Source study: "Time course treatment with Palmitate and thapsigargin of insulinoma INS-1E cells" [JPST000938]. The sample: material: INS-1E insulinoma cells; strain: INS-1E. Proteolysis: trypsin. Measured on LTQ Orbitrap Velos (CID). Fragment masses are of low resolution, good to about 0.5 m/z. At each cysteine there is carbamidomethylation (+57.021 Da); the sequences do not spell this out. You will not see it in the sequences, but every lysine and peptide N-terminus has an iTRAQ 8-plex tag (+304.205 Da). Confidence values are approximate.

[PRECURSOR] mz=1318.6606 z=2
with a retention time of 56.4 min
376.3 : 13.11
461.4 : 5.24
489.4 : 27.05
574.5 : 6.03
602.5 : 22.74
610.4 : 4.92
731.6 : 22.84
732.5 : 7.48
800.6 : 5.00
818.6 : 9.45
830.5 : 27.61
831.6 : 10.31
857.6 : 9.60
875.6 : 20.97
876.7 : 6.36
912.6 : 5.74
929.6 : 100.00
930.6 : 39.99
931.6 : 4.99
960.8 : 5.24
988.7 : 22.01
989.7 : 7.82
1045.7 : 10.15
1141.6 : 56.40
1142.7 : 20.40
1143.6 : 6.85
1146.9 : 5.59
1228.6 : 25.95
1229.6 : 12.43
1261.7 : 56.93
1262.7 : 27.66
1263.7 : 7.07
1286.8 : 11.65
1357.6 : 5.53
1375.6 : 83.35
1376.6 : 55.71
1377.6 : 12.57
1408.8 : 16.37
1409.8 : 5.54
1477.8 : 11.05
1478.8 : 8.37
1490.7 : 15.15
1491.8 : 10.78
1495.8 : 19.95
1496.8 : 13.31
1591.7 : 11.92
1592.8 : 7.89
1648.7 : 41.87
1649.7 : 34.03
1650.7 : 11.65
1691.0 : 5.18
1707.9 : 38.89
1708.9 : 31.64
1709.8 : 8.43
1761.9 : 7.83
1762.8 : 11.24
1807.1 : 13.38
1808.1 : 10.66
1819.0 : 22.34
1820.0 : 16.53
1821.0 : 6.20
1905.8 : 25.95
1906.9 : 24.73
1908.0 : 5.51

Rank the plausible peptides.
ALIESGLGTDFSPDVGYNGYTR, very strong

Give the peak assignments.
y8 = 929.6; y12 = 1375.6; b10 = 1261.7; y10 = 1141.6; y12 isotope = 1376.6; y15 = 1648.7; y8 isotope = 930.6; b14 = 1707.9; y15 isotope = 1649.7; b14 isotope = 1708.9; b10 isotope = 1262.7; y7 = 830.5; b2 = 489.4; y11 = 1228.6; y18 = 1905.8; y18 isotope = 1906.9; b4 = 731.6; b3 = 602.5; y17 = 1819.0; b7 = 988.7; b6 = 875.6; y10 isotope = 1142.7; b12 = 1495.8; y17 isotope = 1820.0; b11 = 1408.8; y13 = 1490.7; b15 = 1807.1; b12 isotope = 1496.8; b1 = 376.3; y11 isotope = 1229.6; y14 = 1591.7; b12-H2O = 1477.8; y13 isotope = 1491.8; b15 isotope = 1808.1; y7 isotope = 831.6; b8 = 1045.7; b6-H2O = 857.6; b5 = 818.6; b12-H2O isotope = 1478.8; y16 = 1761.9; b7 isotope = 989.7; b4 isotope = 732.5; b6 isotope = 876.7; a3 = 574.5; y8-NH3 = 912.6; b9 = 1146.9; b11 isotope = 1409.8; y12-H2O = 1357.6; a2 = 461.4; a7 = 960.8; b14-NH3 = 1691.0; b5-H2O = 800.6; y5 = 610.4

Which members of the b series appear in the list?
b1, b2, b3, b4, b5, b6, b7, b8, b9, b10, b11, b12, b14 and b15.

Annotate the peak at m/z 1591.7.
m/z 1591.7, ion y14, the last 14 residues (TDFSPDVGYNGYTR), charge 1+.

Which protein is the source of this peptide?
Presequence protease, mitochondrial (Pitrm1, A0A0G2K6D5, Rattus norvegicus), residues 363 to 384.

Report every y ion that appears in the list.
y5, y7, y8, y10, y11, y12, y13, y14, y15, y16, y17 and y18.